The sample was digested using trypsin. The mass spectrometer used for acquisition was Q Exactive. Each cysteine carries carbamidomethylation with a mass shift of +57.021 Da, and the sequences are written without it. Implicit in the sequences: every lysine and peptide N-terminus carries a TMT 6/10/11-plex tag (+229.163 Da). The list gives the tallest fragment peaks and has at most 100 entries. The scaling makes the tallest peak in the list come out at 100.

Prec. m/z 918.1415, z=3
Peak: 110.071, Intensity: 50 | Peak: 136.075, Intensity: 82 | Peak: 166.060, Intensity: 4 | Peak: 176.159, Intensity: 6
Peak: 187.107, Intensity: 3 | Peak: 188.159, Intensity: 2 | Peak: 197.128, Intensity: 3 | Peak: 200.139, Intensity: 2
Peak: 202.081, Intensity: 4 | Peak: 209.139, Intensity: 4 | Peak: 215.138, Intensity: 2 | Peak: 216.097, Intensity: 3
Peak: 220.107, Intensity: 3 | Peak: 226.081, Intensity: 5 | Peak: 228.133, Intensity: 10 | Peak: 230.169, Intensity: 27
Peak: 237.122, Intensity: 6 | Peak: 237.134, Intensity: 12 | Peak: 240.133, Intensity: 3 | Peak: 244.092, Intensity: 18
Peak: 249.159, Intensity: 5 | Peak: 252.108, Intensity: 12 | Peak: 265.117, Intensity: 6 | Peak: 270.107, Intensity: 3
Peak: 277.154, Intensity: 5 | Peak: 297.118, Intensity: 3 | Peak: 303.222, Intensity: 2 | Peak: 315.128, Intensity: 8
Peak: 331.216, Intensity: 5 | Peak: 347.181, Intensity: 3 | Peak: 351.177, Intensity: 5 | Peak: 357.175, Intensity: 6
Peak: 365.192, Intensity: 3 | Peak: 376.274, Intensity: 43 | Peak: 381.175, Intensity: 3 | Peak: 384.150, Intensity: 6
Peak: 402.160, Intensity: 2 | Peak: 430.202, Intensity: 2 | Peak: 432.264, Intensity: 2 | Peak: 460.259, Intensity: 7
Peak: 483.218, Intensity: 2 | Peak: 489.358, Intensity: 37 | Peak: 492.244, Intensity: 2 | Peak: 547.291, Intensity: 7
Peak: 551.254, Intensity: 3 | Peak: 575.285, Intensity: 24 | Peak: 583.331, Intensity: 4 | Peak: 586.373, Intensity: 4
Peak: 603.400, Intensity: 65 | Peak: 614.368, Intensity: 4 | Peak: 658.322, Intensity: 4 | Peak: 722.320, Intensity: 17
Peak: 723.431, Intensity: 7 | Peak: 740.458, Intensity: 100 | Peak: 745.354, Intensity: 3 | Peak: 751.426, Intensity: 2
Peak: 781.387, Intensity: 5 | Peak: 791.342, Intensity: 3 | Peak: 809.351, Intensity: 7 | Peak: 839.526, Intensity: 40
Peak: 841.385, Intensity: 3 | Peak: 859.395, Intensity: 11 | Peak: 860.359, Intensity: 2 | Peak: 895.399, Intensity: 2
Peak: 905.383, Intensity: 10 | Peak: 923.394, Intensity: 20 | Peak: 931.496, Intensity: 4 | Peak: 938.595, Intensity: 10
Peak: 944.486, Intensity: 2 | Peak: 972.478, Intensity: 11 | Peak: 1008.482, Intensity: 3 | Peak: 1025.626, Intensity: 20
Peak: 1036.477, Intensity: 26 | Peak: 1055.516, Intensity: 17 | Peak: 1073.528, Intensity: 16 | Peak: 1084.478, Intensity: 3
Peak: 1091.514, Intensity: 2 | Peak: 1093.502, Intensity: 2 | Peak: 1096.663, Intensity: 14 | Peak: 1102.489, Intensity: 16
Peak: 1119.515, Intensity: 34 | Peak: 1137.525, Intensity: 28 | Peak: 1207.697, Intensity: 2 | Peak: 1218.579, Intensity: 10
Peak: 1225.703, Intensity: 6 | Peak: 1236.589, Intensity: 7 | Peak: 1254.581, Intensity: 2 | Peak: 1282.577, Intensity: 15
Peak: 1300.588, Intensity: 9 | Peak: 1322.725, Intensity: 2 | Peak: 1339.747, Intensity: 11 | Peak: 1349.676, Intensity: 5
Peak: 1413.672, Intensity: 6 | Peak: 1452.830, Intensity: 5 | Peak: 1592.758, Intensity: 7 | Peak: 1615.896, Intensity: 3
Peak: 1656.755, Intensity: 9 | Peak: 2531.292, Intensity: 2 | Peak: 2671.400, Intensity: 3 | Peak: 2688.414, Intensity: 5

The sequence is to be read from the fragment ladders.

A neutral mass of 2751.403 Da follows from the precursor at m/z 918.1415 with charge 3+.

We read the y series from the C-terminus, starting from water plus a proton (19.018):
y1 376.274: +357.256 = K(+229.16)
y2 489.358: +113.084 = L/I
y3 603.400: +114.042 = N
y4 740.458: +137.058 = H
y5 839.526: +99.068 = V
y6 938.595: +99.069 = V
y7 1025.626: +87.031 = S
y8 1096.663: +71.037 = A
y9 1225.703: +129.040 = E
y10 1339.747: +114.044 = N
y11 1452.830: +113.083 = L/I
y12 1615.896: +163.066 = Y
Final y -> MH+: 1136.51 = an unassigned stretch

Take a proton (1.007) as the start and read the b series from the N-terminus:
b1 331.216: +330.209 = T with the terminal +229.16
b2 460.259: +129.043 = E
b3 575.285: +115.026 = D
b4 722.320: +147.035 = M(+15.99)
b5 809.351: +87.031 = S
b6 923.394: +114.043 = N
b7 1036.477: +113.083 = L/I
b8 1137.525: +101.048 = T
b9 1300.588: +163.063 = Y
b10 1413.672: +113.084 = L/I
b12 1656.755: +243.083 = possibly D + Q, or E + N, or G + W (order not shown)

The match is TEDM(+15.99)SNLTYLNEASVVHNLK (calculated mass 2751.415 Da). Caveat: nothing in these steps tells L from I.

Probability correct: 0.99
Peaks accounted for: 376.27 [y1], 489.36 [y2], 603.40 [y3], 740.46 [y4], 839.53 [y5], 938.60 [y6], 1025.63 [y7], 1096.66 [y8], 1225.70 [y9], 1339.75 [y10], 1452.83 [y11], 1615.90 [y12], 331.22 [b1], 460.26 [b2], 575.29 [b3], 722.32 [b4], 809.35 [b5], 923.39 [b6], 1036.48 [b7], 1137.53 [b8], 1300.59 [b9], 1413.67 [b10], 1656.76 [b12], 586.37 [y3-NH3], 723.43 [y4-NH3], 1207.70 [y9-H2O], 1322.73 [y10-NH3], 658.32 [b4-CH4SO], 745.35 [b5-CH4SO], 791.34 [b5-H2O], 859.40 [b6-CH4SO], 905.38 [b6-H2O], 972.48 [b7-CH4SO], 1073.53 [b8-CH4SO], 1119.52 [b8-H2O], 1236.59 [b9-CH4SO], 1282.58 [b9-H2O], 1349.68 [b10-CH4SO], 1592.76 [b12-CH4SO], 303.22 [a1], 432.26 [a2], 547.29 [a3], 895.40 [a6], 1008.48 [a7], 187.11 [int. SV], 197.13 [int. LT-H2O], 200.14 [int. NL-CO], 202.08 [int. SN], 209.14 [int. VH-CO], 215.14 [int. LT], 216.10 [int. NE-CO], 226.08 [int. NE-H2O], 228.13 [int. NL], 237.12 [int. TY-CO], 237.13 [int. VH], 244.09 [int. NE], 249.16 [int. YL-CO], 252.11 [int. HN], 265.12 [int. TY], 277.15 [int. YL], 297.12 [int. NEA-H2O], 315.13 [int. NEA], 351.18 [int. VHN], 357.18 [int. LNE], 365.19 [int. HNL], 402.16 [int. NEAS], 492.24 [int. NLTY], 110.07 [imm. H], 136.08 [imm. Y], 230.17 [whole tag]